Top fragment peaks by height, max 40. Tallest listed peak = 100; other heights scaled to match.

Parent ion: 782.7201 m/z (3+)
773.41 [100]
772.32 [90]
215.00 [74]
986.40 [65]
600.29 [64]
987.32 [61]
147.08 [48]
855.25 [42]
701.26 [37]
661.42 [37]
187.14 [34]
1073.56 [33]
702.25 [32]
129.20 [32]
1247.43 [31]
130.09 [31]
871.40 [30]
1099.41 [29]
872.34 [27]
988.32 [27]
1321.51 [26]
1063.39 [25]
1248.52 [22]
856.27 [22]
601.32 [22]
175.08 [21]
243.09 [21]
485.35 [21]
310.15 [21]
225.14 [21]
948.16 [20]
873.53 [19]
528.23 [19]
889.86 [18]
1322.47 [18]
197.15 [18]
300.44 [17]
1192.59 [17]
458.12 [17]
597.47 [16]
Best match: VNRNQDGAMLSSSDVATPSLQR
Confidence in the match: highly likely, 90%
Lower-ranked matches: n/a
Elemental formula: C94H160N32O36S
Calculated monoisotopic mass: 2345.1394 Da
Explained intensity: 41%
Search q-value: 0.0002
Observed mass: 2345.138 Da
Order taken from the database: V1-A8, M9-L10, P18-Q21
Peak identities:
773.41 [100] <?>
772.32 [90] <y7>
215.00 [74] <?>
986.40 [65] <y9>
600.29 [64] <y5>
987.32 [61] <?>
147.08 [48] <?>
855.25 [42] <b8>
701.26 [37] <y6>
661.42 [37] <?>
187.14 [34] <?>
1073.56 [33] <y10>
702.25 [32] <?>
129.20 [32] <?>
1247.43 [31] <y12>
130.09 [31] <?>
871.40 [30] <y8>
1099.41 [29] <b10>
872.34 [27] <?>
988.32 [27] <?>
1321.51 [26] <?>
1063.39 [25] <?>
1248.52 [22] <y12+i>
856.27 [22] <b8+i>
601.32 [22] <y5+i>
175.08 [21] <y1>
243.09 [21] <b4^2 or y4-H2O^2>
485.35 [21] <?>
310.15 [21] <?>
225.14 [21] <?>
948.16 [20] <?>
873.53 [19] <?>
528.23 [19] <?>
889.86 [18] <?>
1322.47 [18] <?>
197.15 [18] <?>
300.44 [17] <y5^2>
1192.59 [17] <?>
458.12 [17] <?>
597.47 [16] <?>

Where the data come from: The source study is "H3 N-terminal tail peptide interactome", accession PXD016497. The sample was taken from Xenopus laevis. Sample conditions: material: egg extract; extract: biotinylated H3.3 N-terminal tail peptide pull-down, streptavidin beads. Digestion enzyme: trypsin. Instrument: Orbitrap Fusion; fragmentation: HCD. Fragment tolerance: 0.5 m/z.